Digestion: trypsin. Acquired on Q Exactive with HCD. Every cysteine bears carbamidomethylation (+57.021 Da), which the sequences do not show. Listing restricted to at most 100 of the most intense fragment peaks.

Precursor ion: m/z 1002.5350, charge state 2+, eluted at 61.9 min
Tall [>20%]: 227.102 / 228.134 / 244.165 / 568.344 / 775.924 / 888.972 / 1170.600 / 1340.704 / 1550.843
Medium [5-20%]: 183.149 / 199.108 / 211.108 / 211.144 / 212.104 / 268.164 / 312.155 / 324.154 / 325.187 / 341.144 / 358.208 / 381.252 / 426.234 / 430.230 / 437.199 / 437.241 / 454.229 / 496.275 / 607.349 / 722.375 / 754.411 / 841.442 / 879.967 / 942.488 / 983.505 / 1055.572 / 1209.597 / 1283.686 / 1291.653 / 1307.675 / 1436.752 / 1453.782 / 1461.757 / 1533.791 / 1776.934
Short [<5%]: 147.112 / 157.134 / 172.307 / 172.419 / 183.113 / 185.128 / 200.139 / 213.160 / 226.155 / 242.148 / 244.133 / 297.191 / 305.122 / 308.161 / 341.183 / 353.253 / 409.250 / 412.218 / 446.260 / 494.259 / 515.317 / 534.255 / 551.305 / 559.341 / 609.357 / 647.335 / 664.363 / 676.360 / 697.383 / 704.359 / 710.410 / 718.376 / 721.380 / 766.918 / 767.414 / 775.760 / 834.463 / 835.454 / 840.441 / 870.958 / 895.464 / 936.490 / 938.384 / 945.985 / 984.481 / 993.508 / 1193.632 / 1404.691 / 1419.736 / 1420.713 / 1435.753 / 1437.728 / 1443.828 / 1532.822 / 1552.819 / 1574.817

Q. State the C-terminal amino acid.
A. Residue: lysine (K).

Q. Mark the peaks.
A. 147.112 y1 +K, 244.165 y2 +P, 358.208 y3 +N, 568.344 y5 +PI, 697.383 y6 +E, 754.411 y7 +G, 841.442 y8 +S, 942.488 y9 +T, 1055.572 y10 +L, 1170.600 y11 +D, 1283.686 y12 +L, 1340.704 y13 +G, 1453.782 y14 +I, 1550.843 y15 +P, 775.924 y15^2, 840.441 y16^2 +E, 1776.934 y17 +P, 888.972 y17^2, 945.985 y18^2 +N, 228.134 b2 +LN, 325.187 b3 +P, 454.229 b4 +E, 664.363 b6 +PI, 721.380 b7 +G, 834.463 b8 +L, 1307.675 b13, 1533.791 b15 +EP, 226.155 y2-H2O, 341.183 y3-NH3, 1532.822 y15-H2O, 766.918 y15-H2O^2, 767.414 y15-NH3^2, 879.967 y17-H2O^2, 211.108 b2-NH3, 308.161 b3-NH3, 437.199 b4-NH3, 534.255 b5-NH3, 647.335 b6-NH3, 704.359 b7-NH3, 200.139 a2, 297.191 a3, 426.234 a4, 183.149 internal PI-CO, 199.108 internal PE-CO, 211.144 internal PI, 212.104 internal NP, 227.102 internal PE, 268.164 internal PIG, 324.154 internal PEP, 341.144 internal NPE, 381.252 internal PIGL, 437.241 internal PEPI, 494.259 internal PEPIG, 496.275 internal PIGLD, 609.357 internal PIGLDL

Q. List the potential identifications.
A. LNPEPIGLDLTSGEPINPK [firm, 99%]

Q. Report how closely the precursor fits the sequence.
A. Computed m/z 1002.5360, giving -1.0 ppm error.

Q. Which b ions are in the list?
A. b2, b3, b4, b6, b7, b8, b13 and b15.